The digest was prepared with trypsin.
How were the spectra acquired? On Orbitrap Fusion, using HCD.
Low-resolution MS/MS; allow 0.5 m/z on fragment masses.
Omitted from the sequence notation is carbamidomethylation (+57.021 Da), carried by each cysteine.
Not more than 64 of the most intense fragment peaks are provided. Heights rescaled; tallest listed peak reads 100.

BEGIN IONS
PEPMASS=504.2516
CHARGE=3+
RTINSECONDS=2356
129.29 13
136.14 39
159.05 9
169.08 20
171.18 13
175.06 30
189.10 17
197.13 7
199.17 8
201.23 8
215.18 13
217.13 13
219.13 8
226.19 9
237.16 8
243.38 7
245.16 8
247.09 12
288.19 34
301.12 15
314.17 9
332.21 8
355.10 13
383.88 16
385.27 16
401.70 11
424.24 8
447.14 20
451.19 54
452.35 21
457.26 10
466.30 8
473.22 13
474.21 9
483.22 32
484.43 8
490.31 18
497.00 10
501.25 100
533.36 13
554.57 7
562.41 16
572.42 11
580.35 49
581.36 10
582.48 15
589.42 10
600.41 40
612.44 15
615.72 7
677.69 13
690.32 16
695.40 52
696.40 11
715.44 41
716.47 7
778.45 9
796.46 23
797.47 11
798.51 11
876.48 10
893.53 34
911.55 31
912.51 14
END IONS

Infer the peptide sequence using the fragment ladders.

Precursor m/z 504.2516, charge 3+, neutral mass 1509.733 Da.

In the y series, reading runs from the C-terminus and begins at water plus a proton (19.018):
y1 175.06: +156.04 = R
y2 288.19: +113.13 = L/I
y3 451.19: +163.00 = Y
y4 580.35: +129.16 = E
y5 695.40: +115.05 = D
y6 796.46: +101.06 = T
y7 911.55: +115.09 = D
Last y ion to MH+: 599.19 = unidentified residues

b series (read from the N-terminus; start 1.007, a proton):
b ion 501.25: +500.24 = unidentified residues
b ion 600.41: +99.16 = V
b ion 715.44: +115.03 = D

Partial sequence: <gap 500.24>VDTDEYLR. Any L could be I.

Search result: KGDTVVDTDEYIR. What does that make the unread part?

- KGDTV: calculated 500.259, observed 500.24
The whole peptide comes to 1509.731 Da, against 1509.733 measured.

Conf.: 99%
Fragment assignments: 501.25: b5, 451.19: y3, 695.40: y5, 580.35: y4, 715.44: b7, 600.41: b6, 136.14: imm. Y, 288.19: y2, 911.55: y7, 175.06: y1, 796.46: y6, 452.35: y3 isotope, 301.12: b3 or b6²⁺, 612.44: b11²⁺, 912.51: y7 isotope, 797.47: y6 isotope, 696.40: y5 isotope, 457.26: b9-H2O²⁺, 581.36: y4 isotope, 226.19: y3²⁺, 778.45: y6-H2O, 466.30: b9²⁺, 716.47: b7 isotope